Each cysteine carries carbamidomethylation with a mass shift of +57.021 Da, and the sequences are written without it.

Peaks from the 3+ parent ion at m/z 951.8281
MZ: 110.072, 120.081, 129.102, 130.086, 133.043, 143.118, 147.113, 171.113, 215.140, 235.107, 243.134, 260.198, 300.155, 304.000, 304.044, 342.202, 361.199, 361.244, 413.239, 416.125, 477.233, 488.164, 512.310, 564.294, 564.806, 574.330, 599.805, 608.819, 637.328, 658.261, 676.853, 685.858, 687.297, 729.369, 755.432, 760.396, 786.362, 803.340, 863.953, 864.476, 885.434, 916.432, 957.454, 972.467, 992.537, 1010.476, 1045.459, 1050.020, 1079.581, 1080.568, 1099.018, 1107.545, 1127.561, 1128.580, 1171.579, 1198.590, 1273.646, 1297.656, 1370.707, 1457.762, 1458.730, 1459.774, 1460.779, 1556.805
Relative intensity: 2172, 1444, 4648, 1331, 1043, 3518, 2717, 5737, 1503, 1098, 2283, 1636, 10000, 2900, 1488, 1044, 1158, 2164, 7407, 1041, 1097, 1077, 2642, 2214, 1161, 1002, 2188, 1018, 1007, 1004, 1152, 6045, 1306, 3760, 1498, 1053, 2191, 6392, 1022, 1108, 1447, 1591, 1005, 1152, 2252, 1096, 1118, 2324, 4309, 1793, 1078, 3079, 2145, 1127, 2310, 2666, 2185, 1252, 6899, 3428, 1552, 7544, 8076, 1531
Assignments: b3 300.155 | b4 413.239 | y14 1370.707 | y14²⁺ 685.858 | b2 171.113 | y1-H2O 129.102 | y11 1079.581 | y15²⁺ 729.369 | a2 143.118 | y15 1457.762 | y23²⁺ 1107.545 | y1 147.113 | b12 1198.590 | b5 512.310 | y22²⁺ 1050.020 | y24²⁺ 1171.579 | int EL 243.134 | y10 992.537 | b11²⁺ 564.294 | b12²⁺ 599.805 | y13 1273.646 | immonium H 110.072 | y3 361.244 | b11 1127.561 | y2 260.198 | y16 1556.805 | int TL 215.140 | b7 755.432 | y1-NH3 130.086 | b13 1297.656 | y14-H2O²⁺ 676.853 | y8 864.476 | y23-NH3²⁺ 1099.018 | int VEL 342.202 | y18²⁺ 863.953 | y12²⁺ 608.819 | y13²⁺ 637.328
Matches:
#1 AVELVKN(deam)GEADAVVSPGHSGATMSLATLK, 99%
PTMs: deamidation on N7
Calculated mass: 2852.4590 Da
Intensity explained: 66%
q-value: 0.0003

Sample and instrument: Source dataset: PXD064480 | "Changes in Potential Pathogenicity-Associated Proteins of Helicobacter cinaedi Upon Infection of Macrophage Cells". Source organism: Helicobacter cinaedi CCUG 18818 = ATCC BAA-847. Sample details: strain: ATCC BAA-847. Proteins were cut into peptides with trypsin. Spectrometer: Q Exactive HF.